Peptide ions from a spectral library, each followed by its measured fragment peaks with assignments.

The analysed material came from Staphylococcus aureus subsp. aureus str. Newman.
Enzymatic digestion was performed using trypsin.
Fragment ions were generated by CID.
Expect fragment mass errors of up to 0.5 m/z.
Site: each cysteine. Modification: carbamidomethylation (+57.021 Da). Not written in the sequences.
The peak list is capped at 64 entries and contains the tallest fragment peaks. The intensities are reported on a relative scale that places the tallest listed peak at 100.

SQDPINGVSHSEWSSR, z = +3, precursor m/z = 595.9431
216.05   4 [b2], 226.23   1, 288.21   1, 314.06   2 [b3-NH3], 331.10   6, 341.18   1
447.24   1, 486.06   1, 488.30   2, 524.40   3, 525.41   2, 535.26   2 [y4]
536.29   1, 560.71   2, 566.31   3 [y10 2+], 567.20   1, 572.44   1, 574.77   2
577.64   3, 578.44   8, 584.38   12, 586.57   11, 623.39   4 [y11 2+], 654.52   1
655.44   2 [b6], 680.08   2, 719.57   2, 725.59   4, 726.48   5, 727.58   4
728.52   66 [y13 2+], 729.37   2, 776.87   3 [y14-H2O 2+], 777.62   2, 786.02   100 [y14 2+], 786.98   3
796.72   1, 797.61   2, 798.59   1, 841.64   3, 855.10   2, 883.62   1
884.50   3, 885.47   1, 954.66   1, 955.57   4, 956.68   2, 965.78   1
975.60   1
Chance of being right: 99%

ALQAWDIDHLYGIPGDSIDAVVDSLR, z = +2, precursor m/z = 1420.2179
531.27   6, 621.23   5, 759.31   6, 760.48   6, 810.73   9, 822.47   6
900.57   7, 929.14   6, 938.54   5, 963.57   6, 1015.58   6, 1047.55   5
1050.60   13 [b9], 1071.36   5, 1074.63   45 [y10], 1075.70   18 [y10 isotope], 1116.47   5, 1135.63   8
1158.55   6, 1163.69   17 [b10], 1164.66   17, 1168.43   9, 1187.71   5, 1189.74   5 [y11]
1190.74   6, 1201.50   9, 1224.39   10, 1230.60   5, 1245.13   8, 1246.74   5 [y12]
1289.23   7, 1310.87   6, 1326.86   17 [b11], 1327.69   18, 1328.77   9, 1343.72   100 [y13]
1344.60   55 [y13 isotope], 1356.65   5, 1365.89   4 [b12-H2O], 1376.49   5, 1383.62   21 [b12], 1384.71   17 [b12 isotope]
1402.79   6, 1468.97   9, 1469.76   5, 1480.31   5, 1496.86   33 [b13], 1497.90   51
1513.97   16 [y15], 1514.97   13 [y15 isotope], 1607.33   9, 1619.02   6, 1677.01   11 [y16], 1677.98   24
1765.99   7 [b16], 1766.90   5 [b16 isotope], 1772.25   7, 1789.99   6 [y17], 1791.17   12, 1874.97   6
1927.06   10 [y18], 1927.85   10, 1929.12   5, 1977.12   5
Chance of being right: 99%

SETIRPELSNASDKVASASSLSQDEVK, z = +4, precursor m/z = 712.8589
444.47   7, 467.40   7, 490.39   9 [y4], 507.38   11 [b9 2+], 555.53   7, 559.47   8
566.69   7, 567.51   8, 590.11   8, 600.05   20 [b11 2+], 608.04   10, 613.80   50
618.41   19 [y5], 619.84   9, 642.81   19, 643.88   7, 648.91   15, 659.92   16
665.89   22, 671.83   29, 678.26   11, 688.45   7 [y6-NH3], 694.35   17, 695.31   11
695.93   9, 699.66   100, 700.49   10, 701.68   7, 703.78   23, 705.38   64 [y6]
744.67   33 [b22 3+], 787.15   10, 800.76   7, 814.73   15 [b15 2+], 818.50   36 [y7], 825.80   7
849.92   20 [b16 2+], 850.70   10, 856.97   7, 862.26   9, 862.88   12, 866.55   23
868.62   14, 872.46   29, 878.36   32 [y25 3+], 884.80   20, 893.67   19 [b17 2+], 895.78   8
901.75   48 [b26 3+], 905.58   13 [y8], 909.87   9, 920.42   12, 926.55   9 [b8], 928.98   31 [b18 2+]
929.60   23, 954.90   8, 956.61   7, 963.89   21, 972.95   9, 992.66   9 [y9]
998.69   8, 1007.32   73, 1008.16   6, 1016.31   32 [b20 2+]
Chance of being right: 99%

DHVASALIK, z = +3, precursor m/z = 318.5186
129.10   12, 130.02   23, 147.13   22 [y1], 148.03   20, 185.16   9, 187.13   32 [y3 2+]
189.11   15, 204.10   21, 205.08   19, 218.18   9, 222.63   22 [y4 2+], 227.67   10
233.19   10, 241.70   13, 246.85   13, 249.27   12, 250.15   10, 255.59   12 [b5 2+]
260.18   54 [y2], 265.14   12, 266.19   16 [y5 2+], 268.19   38, 271.12   9, 272.10   36
274.17   13, 276.20   12, 282.14   58, 283.22   8, 288.22   10, 290.14   19
291.10   17, 295.34   10, 300.08   60, 301.25   15, 302.94   10, 303.91   23
306.46   34, 307.17   8, 309.31   96, 310.25   11, 312.47   100, 331.12   34
331.91   9, 333.49   12, 338.63   13, 339.29   8, 347.55   57 [b7 2+], 352.21   10 [b3]
371.27   24, 373.22   80 [y3], 387.85   25, 403.87   14, 412.67   10, 419.59   12
423.25   14 [b4], 441.55   11, 444.42   13 [y4], 446.29   9, 447.36   20, 492.29   13
498.19   8, 510.36   14 [b5], 563.33   45, 581.40   22 [b6]
Chance of being right: 99%

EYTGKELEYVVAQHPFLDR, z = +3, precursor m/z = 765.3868
392.69   13, 541.93   8 [y9 2+], 557.13   12, 571.27   15, 593.14   19, 598.05   8 [b10-H2O 2+]
619.56   29, 634.28   26, 647.39   100 [y5], 648.42   18 [y5 isotope], 664.47   19, 666.43   8
668.12   49 [y17 3+], 672.65   13, 684.30   9, 690.20   9, 693.19   17, 698.61   11
708.56   11, 715.54   8, 722.61   25 [y18 3+], 732.28   8, 737.50   23 [y12 2+], 743.74   10
747.59   21, 753.62   58, 755.74   15, 784.39   60 [y6], 785.46   10 [y6 isotope], 786.93   83
793.85   10 [y13 2+], 802.78   8, 803.59   64, 810.57   9, 815.60   16 [b14-H2O 2+], 824.60   17 [b14 2+]
827.53   44, 828.50   20, 830.66   51, 848.93   18, 849.77   15, 852.13   30
853.34   16, 857.05   12, 858.64   32 [y14 2+], 895.61   9, 912.46   29 [y7], 922.49   9 [y15 2+ or a8]
923.23   10, 932.54   11 [b8-H2O], 950.87   18, 983.62   34 [y8], 984.58   9 [y8 isotope], 1001.78   34 [y17 2+]
1051.45   12, 1052.12   9, 1055.63   17, 1060.71   22 [b18 2+], 1082.68   20 [y9], 1095.67   12
1113.58   11 [b9], 1194.59   14, 1212.69   11 [b10], 1285.72   9
Chance of being right: 99%